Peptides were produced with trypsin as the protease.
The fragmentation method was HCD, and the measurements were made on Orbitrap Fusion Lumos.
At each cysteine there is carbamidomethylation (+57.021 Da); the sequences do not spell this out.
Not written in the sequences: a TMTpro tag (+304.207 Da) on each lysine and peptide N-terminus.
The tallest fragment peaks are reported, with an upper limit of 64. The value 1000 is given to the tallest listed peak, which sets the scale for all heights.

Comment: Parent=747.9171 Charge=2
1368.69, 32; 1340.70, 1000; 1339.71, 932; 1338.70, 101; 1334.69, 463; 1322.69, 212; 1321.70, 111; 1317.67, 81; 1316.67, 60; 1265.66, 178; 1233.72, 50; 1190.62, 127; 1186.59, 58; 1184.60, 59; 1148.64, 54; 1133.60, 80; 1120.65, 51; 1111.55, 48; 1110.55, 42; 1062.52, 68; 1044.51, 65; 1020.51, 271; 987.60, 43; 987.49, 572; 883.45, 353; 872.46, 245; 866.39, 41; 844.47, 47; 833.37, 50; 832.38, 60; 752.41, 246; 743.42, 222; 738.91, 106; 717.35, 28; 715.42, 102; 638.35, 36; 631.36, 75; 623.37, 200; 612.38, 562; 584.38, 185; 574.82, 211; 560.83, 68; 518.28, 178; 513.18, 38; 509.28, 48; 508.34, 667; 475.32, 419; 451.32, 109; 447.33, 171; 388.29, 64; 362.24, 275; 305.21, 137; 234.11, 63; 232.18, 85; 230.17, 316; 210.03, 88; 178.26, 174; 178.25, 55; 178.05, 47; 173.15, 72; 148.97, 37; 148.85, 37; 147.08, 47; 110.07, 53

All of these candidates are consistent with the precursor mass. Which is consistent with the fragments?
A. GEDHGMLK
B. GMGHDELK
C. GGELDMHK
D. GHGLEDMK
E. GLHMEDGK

E
A count of matched b and y ions gives 4 for A, 4 for B, 4 for C, 4 for D and 14 for E.

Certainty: 0.99
Fragment assignments:
451.32 y1
508.34 y2
623.37 y3
752.41 y4
883.45 y5
1020.51 y6
1133.60 y7
362.24 b1
475.32 b2
612.38 b3
743.42 b4
872.46 b5
987.49 b6
1044.51 b7
447.33 a2
584.38 a3
715.42 a4
844.47 a5
738.91 precursor-H2O++
513.18 int HMED
110.07 immonium H
305.21 whole tag